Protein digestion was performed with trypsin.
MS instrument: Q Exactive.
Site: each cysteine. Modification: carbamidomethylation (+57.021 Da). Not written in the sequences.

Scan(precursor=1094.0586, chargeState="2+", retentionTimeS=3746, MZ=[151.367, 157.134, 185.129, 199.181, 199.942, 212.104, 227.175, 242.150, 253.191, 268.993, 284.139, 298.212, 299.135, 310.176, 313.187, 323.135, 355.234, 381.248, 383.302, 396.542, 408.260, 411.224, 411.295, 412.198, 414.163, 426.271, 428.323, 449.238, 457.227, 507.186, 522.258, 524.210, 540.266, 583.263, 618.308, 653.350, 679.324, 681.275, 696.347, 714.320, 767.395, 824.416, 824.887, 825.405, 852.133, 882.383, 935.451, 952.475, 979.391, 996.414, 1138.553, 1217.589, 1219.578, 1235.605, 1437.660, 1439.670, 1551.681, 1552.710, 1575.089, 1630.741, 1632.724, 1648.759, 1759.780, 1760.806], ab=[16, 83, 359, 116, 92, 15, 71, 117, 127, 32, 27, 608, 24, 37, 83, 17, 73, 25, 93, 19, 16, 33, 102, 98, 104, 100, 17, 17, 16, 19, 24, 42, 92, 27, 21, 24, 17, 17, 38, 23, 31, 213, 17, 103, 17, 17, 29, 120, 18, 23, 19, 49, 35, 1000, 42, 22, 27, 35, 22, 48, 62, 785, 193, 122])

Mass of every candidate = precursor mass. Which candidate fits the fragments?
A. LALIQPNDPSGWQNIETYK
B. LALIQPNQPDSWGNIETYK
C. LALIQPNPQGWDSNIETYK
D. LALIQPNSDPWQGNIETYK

LALIQPNSDPWQGNIETYK, choice D.

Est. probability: 0.99
Fragment ions: y2 = 310.176, y3 = 411.224, y4 = 540.266, y5 = 653.350, y6 = 767.395, y7 = 824.416, y8 = 952.475, y9 = 1138.553, y10 = 1235.605, y10 2+ = 618.308, y12 = 1437.660, y14 = 1648.759, y14 2+ = 824.887, b2 = 185.129, b3 = 298.212, b4 = 411.295, y4-H2O = 522.258, y8-NH3 = 935.451, y10-H2O = 1217.589, y14-H2O = 1630.741, y15-NH3 = 1759.780, a2 = 157.134, a4 = 383.302, internal LI-CO = 199.181, internal PN = 212.104, internal LI = 227.175, internal IQ = 242.150, internal PW = 284.139, internal PNS = 299.135, internal LIQ = 355.234, internal PWQ = 412.198, internal PNSD = 414.163, internal ALIQ = 426.271, internal PWQGN = 583.263, internal PWQGNI = 696.347